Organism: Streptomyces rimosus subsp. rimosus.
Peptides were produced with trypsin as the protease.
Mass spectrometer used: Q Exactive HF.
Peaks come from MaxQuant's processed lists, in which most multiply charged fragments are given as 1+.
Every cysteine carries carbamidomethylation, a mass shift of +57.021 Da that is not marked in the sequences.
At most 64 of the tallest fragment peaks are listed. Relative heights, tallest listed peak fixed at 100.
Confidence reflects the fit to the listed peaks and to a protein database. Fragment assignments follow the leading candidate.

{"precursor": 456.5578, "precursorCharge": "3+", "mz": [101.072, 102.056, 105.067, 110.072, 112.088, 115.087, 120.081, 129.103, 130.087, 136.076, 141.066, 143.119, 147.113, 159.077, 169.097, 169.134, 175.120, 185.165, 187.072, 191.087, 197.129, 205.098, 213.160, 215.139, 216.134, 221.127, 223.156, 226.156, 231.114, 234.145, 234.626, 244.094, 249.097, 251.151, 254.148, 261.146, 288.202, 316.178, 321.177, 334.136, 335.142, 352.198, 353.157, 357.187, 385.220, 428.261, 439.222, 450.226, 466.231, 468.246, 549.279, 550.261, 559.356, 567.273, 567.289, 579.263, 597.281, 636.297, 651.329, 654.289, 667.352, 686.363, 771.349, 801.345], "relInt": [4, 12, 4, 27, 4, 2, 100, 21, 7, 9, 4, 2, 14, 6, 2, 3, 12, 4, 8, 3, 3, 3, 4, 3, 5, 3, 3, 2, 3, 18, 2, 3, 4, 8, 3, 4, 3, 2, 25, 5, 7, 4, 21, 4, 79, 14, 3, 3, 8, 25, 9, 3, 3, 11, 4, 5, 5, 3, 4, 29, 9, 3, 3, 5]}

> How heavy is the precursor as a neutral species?
That works out to 1366.652 Da: (m/z − 1.00728) × 3.

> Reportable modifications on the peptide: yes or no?
No.

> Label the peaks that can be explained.
immonium Q at 101.072 | immonium E at 102.056 | immonium H at 110.072 | immonium F at 120.081 | y1-H2O at 129.103 | y1-NH3 at 130.087 | y1 at 147.113 | internal GE-CO at 159.077 | internal GE at 187.072 | internal LT-H2O at 197.129 | internal FG at 205.098 | internal LT at 215.139 | y2-H2O at 216.134 | internal HL-CO at 223.156 | y2 at 234.145 | y4 2+ at 234.626 | internal HL at 251.151 | y3 at 321.177 | internal HLT at 352.198 | b3 at 353.157 | y4 at 468.246 | b5-H2O at 549.279 | b5-NH3 at 550.261 | b5 at 567.289 | y6-H2O at 636.297

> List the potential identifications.
SQHLTFGEFSSK
Conf.: 0.99

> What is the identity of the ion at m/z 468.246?
The ion at m/z 468.246 is y4, corresponding to the last 4 residues (FSSK), charge 1+.